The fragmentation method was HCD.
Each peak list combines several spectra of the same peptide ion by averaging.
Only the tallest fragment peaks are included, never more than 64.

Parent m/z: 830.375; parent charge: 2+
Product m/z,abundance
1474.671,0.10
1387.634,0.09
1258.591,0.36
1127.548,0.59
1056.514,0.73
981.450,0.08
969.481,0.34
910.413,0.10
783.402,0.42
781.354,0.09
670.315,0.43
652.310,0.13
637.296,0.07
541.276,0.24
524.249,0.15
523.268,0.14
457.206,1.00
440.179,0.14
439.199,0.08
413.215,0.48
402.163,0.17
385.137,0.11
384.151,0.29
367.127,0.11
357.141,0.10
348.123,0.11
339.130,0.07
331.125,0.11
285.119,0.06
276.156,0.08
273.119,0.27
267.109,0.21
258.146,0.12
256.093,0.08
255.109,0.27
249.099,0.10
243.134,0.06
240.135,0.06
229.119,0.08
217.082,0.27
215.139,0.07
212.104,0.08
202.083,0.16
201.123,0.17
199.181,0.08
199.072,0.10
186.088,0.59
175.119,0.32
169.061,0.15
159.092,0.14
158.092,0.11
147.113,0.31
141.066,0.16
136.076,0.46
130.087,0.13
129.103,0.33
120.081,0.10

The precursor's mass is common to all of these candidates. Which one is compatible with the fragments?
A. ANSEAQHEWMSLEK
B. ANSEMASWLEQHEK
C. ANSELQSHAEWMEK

B, i.e. ANSEMASWLEQHEK.

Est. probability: 99%
Fragment assignments:
1056.514  y8
186.088  b2
1127.548  y9
413.215  y3
670.315  y5
783.402  y6
1258.591  y10
969.481  y7
129.103  y1-H2O
147.113  y1
384.151  b4-H2O
255.109  b3-H2O
273.119  b3
217.082  internal SE
541.276  y4
267.109  internal HE
402.163  b4
202.083  internal NS
169.061  b2-NH3
524.249  y4-NH3
159.092  immonium W
523.268  y4-H2O
130.087  y1-NH3
652.310  y5-H2O
258.146  y2-H2O
158.092  a2
348.123  internal SEM
385.137  b4-NH3
331.125  internal NSE
199.072  internal SE-H2O
249.099  internal HE-H2O
1474.671  y12
1387.634  y11
276.156  y2
256.093  b3-NH3
215.139  internal LE-CO
243.134  internal LE